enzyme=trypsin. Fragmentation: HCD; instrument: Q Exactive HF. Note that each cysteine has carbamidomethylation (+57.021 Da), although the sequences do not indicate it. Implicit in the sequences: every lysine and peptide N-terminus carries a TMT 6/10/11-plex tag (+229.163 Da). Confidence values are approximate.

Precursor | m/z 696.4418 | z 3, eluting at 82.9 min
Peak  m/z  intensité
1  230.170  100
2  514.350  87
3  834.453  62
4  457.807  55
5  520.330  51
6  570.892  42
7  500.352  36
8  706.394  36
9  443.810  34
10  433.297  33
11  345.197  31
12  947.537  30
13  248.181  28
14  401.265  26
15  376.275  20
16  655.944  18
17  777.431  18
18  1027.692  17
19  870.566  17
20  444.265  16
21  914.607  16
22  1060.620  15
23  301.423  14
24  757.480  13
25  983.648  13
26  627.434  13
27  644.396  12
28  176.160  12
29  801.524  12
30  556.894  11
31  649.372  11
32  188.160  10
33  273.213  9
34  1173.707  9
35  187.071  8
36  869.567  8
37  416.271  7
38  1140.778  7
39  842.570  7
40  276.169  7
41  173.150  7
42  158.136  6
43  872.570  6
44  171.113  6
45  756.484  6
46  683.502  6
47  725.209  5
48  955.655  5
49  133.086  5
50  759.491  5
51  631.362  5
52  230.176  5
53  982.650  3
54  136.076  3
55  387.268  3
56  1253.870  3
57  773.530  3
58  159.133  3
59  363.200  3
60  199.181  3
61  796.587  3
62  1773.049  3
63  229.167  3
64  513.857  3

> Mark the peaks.
int LG: 171.113
int GE: 187.071
whole tag: 230.170
b1+: 345.197
y1+: 376.275
b3++: 401.265
a2+: 416.271
y2+: 433.297
b2+: 444.265
b4++: 457.807
b5++: 514.350
y3+: 520.330
b6++: 570.892
b7++: 627.434
y4-H2O+: 631.362
y4+: 649.372
b8++: 655.944
int VKLL: 683.502
y5+: 706.394
a3+: 773.530
y6+: 777.431
b3+: 801.524
y7+: 834.453
b4+: 914.607
y8+: 947.537
b5+: 1027.692
y9+: 1060.620
b6+: 1140.778
y10+: 1173.707
b7+: 1253.870

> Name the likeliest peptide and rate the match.
DVKLLLLGAGESGK, probability 0.99

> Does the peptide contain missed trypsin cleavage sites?
Missed cleavage count: 1; located after K3.

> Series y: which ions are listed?
y1, y2, y3, y4, y5, y6, y7, y8, y9 and y10.

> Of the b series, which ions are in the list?
b1, b2, b3, b4, b5, b6, b7 and b8.